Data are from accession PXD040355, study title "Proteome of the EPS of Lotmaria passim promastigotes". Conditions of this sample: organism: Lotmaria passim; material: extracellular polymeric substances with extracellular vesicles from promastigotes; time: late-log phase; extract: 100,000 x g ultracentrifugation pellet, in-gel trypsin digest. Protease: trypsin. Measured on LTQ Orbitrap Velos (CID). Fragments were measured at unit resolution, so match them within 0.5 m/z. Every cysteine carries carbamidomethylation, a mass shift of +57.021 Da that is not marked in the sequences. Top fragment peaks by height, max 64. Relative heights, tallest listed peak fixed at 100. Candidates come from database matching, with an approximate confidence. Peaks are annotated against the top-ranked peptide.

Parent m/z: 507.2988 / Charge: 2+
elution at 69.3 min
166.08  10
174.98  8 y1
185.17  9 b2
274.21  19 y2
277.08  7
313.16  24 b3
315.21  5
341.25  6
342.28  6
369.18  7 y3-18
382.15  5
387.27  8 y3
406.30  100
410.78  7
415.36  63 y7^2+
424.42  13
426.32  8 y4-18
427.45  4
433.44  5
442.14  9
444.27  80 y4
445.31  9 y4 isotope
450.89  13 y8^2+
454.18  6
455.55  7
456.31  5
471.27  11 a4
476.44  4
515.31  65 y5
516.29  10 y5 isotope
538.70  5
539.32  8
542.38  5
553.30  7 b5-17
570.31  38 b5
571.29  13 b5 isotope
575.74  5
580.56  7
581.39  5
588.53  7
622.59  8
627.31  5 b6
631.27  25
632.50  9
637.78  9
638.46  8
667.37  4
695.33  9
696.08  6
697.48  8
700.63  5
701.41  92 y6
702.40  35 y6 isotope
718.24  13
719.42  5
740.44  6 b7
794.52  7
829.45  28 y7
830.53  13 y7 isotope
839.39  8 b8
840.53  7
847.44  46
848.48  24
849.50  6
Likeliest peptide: LAQWAGLVR
Reliability: 0.99
Not ruled out: -
Molecular formula: C47H76N14O11
Precursor error: +1.2 ppm
Share of listed intensity explained: 57%
Bond coverage: 8 of 8
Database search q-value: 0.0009
Neutral mass: 1012.583 Da